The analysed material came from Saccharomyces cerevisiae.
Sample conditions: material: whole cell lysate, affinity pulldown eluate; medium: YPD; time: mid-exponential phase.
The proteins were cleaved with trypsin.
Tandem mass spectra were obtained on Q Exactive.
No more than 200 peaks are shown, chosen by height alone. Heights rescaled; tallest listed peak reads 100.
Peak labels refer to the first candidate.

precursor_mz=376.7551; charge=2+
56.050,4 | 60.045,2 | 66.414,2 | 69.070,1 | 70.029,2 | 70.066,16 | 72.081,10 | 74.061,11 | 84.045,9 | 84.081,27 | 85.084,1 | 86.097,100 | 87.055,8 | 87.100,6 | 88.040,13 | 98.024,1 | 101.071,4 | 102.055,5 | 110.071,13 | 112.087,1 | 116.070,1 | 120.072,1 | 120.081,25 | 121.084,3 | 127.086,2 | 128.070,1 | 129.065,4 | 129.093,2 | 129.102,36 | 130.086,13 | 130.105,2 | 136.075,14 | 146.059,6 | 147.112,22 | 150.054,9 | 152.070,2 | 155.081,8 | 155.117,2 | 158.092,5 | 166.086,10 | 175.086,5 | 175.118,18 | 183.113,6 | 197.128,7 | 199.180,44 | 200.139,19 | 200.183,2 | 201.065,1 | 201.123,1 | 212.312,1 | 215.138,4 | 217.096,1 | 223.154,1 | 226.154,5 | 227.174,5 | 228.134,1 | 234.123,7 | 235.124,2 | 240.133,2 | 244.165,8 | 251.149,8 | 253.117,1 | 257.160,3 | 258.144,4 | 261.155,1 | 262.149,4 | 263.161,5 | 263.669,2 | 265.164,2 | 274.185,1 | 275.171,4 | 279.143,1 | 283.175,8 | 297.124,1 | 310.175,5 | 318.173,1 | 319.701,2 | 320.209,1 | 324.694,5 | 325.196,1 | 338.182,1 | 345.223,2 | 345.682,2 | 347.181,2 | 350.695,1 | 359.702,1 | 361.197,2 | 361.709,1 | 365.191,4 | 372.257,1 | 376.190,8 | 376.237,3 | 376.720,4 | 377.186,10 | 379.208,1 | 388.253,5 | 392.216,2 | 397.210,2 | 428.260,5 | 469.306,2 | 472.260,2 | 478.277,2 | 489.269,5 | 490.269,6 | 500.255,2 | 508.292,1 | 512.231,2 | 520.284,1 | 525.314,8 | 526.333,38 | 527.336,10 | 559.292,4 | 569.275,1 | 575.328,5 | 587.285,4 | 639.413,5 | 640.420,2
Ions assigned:
147.112  y1 +K
244.165  y2 +P
372.257  y3 +K
469.306  y4 +P
526.333  y5 +G
263.669  y5(2+)
639.413  y6 +I
320.209  y6(2+)
227.174  b2 +LI
129.102  y1-H2O
130.086  y1-NH3
226.154  y2-H2O
199.180  a2
283.175  GPK internal
70.066  immonium P
84.081  immonium K-NH3
86.097  immonium L/I
85.084  immonium K-NH3+i
87.100  immonium L/I+i
130.105  y1-H2O+i
200.183  a2+i
527.336  y5+i
640.420  y6+i
Possible peptides:
#1 LIGPKPK (prob. 99%)
Modifications: none
Share of listed intensity explained: 47%
Backbone bonds with an ion: 6 of 6
Protein: Urea amidolyase (DUR1,2, P32528)
Position in protein: 1302-1308
Precursor neutral mass: 751.496 Da
Residues whose order the peaks leave open: none